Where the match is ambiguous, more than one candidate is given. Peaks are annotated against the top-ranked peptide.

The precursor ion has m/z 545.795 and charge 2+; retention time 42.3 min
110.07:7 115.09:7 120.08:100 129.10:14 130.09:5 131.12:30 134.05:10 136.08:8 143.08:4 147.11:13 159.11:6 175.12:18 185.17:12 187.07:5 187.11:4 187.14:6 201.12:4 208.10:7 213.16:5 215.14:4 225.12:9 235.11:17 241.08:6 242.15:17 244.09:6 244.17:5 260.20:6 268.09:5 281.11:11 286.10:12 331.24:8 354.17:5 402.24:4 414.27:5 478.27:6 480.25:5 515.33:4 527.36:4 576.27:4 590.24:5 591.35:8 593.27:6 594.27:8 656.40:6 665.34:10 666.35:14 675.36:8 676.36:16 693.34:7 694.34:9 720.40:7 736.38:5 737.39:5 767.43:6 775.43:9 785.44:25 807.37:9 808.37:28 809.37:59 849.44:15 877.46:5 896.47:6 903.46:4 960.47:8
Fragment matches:
147.11 → y1 +K
260.20 → y2 +L
331.24 → y3 +A
478.27 → y4 +M(+15.99)
591.35 → y5 +L
720.40 → y6 +E
849.44 → y7 +E
242.15 → b2 +LQ
129.10 → y1-H2O
130.09 → y1-NH3
414.27 → y4-CH4SO
527.36 → y5-CH4SO
656.40 → y6-CH4SO
785.44 → y7-CH4SO
960.47 → y8-NH3
480.25 → y8-H2O(2+)
225.12 → b2-NH3
354.17 → b3-NH3
Ranking:
1. LQEELM(+15.99)ALK [99%]
PTMs: oxidation on M6 | Intensity explained: 24% | Species: Homo sapiens | Neutral mass: 1089.575 Da

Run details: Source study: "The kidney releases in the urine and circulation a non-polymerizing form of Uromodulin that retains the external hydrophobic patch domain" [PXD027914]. Source species: Homo sapiens. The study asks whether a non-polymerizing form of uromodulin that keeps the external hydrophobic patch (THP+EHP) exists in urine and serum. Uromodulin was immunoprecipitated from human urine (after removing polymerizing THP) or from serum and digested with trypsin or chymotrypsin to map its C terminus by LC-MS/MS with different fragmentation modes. Sample details: material: urine; method: Orbitrap Exploris 480, FAIMS 3 compensation voltages, 180 min gradient. Digestion of the proteins employed trypsin. Peptides were fragmented with HCD.